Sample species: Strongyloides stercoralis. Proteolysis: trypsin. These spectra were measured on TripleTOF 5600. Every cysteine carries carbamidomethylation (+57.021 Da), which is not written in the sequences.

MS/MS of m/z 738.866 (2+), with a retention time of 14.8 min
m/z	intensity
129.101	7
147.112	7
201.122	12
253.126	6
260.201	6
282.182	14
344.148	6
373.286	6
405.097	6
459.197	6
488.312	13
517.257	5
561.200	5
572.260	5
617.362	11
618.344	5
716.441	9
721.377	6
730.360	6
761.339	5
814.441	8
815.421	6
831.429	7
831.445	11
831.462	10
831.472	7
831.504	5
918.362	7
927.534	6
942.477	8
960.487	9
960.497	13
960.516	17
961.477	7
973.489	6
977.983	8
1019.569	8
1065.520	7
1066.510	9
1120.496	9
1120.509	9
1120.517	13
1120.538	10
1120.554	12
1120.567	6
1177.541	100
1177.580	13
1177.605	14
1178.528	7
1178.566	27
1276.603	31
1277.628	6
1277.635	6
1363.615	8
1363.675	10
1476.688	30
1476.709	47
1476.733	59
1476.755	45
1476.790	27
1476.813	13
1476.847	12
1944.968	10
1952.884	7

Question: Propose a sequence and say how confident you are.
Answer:
1) LSVGCEDVEDLIK	0.99

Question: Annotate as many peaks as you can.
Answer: 129.101 (y1-18); 147.112 (y1); 201.122 (b2); 260.201 (y2); 282.182 (b3-18); 344.148 (internal EDV); 373.286 (y3); 488.312 (y4); 617.362 (y5); 730.360 (prec-17^2); 831.445 (y7); 942.477 (y8-18); 960.487 (y8); 1120.517 (y9); 1177.541 (y10); 1276.603 (y11); 1363.615 (y12); 1476.733 (prec)

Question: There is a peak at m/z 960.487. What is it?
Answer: Identity of m/z 960.487: y8 - the last 8 residues (EDVEDLIK), charge 1+.

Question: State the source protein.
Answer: cystathionine gamma-lyase (A0A0K0E0H9), residues 366 to 378.